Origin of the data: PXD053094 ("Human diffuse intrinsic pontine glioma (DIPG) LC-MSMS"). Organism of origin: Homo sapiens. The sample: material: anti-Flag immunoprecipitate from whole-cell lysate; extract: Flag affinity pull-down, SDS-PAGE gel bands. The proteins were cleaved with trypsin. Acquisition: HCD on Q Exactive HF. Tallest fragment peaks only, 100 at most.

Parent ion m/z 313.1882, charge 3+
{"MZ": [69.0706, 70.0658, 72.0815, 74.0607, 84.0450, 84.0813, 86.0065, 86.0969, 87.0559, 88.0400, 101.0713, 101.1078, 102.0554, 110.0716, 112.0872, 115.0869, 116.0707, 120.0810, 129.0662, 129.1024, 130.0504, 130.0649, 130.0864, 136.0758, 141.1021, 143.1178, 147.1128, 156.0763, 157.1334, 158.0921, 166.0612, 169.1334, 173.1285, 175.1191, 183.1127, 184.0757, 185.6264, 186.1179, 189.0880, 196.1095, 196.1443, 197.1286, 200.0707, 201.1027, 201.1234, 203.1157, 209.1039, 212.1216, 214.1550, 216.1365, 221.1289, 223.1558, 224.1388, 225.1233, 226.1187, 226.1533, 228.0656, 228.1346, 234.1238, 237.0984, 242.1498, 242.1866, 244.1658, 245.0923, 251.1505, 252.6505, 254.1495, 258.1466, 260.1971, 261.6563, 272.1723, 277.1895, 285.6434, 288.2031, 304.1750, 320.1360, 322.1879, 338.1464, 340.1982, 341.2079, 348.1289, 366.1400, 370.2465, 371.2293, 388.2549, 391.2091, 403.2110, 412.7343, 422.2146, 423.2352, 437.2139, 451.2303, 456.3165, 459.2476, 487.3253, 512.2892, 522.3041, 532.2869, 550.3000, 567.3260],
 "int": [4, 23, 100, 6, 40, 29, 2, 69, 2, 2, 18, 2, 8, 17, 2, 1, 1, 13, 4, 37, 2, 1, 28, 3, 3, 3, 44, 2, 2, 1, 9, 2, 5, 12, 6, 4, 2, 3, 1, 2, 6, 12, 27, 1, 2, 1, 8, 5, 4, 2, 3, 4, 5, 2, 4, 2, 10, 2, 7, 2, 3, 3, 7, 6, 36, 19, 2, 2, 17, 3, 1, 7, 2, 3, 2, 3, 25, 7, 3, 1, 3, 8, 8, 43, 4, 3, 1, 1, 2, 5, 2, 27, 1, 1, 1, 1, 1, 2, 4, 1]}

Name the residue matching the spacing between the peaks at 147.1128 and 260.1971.
Delta = 113.0843; match: leucine or isoleucine (L/I) (residue mass 113.0841).

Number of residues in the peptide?
8 amino acid residues.

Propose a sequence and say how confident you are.
IHAEVQLK (prob. 0.99)

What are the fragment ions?
147.1128 [y1], 74.0607 [y1++], 260.1971 [y2], 388.2549 [y3], 487.3253 [y4], 244.1658 [y4++], 412.7343 [y7++], 251.1505 [b2], 322.1879 [b3], 451.2303 [b4], 226.1187 [b4++], 550.3000 [b5], 129.1024 [y1-H2O], 130.0864 [y1-NH3], 242.1866 [y2-H2O], 370.2465 [y3-H2O], 371.2293 [y3-NH3], 186.1179 [y3-NH3++], 304.1750 [b3-H2O], 532.2869 [b5-H2O], 223.1558 [a2], 423.2352 [a4], 522.3041 [a5], 209.1039 [internal HA], 214.1550 [internal QL-CO], 228.1346 [internal VQ], 242.1498 [internal QL], 320.1360 [internal HAE-H2O], 338.1464 [internal HAE], 437.2139 [internal HAEV], 72.0815 [Imm-V], 84.0450 [Imm-E-H2O], 84.0813 [Imm-K-NH3], 86.0969 [Imm-L/I], 101.0713 [Imm-Q], 101.1078 [Imm-K], 102.0554 [Imm-E], 110.0716 [Imm-H]

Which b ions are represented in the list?
b2, b3, b4 and b5.

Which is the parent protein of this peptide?
WASH complex subunit 4 (WASHC4, Q2M389), residues 22 to 29.

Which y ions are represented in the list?
y1, y2, y3, y4 and y7.

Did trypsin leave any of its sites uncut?
Missed cleavages: none.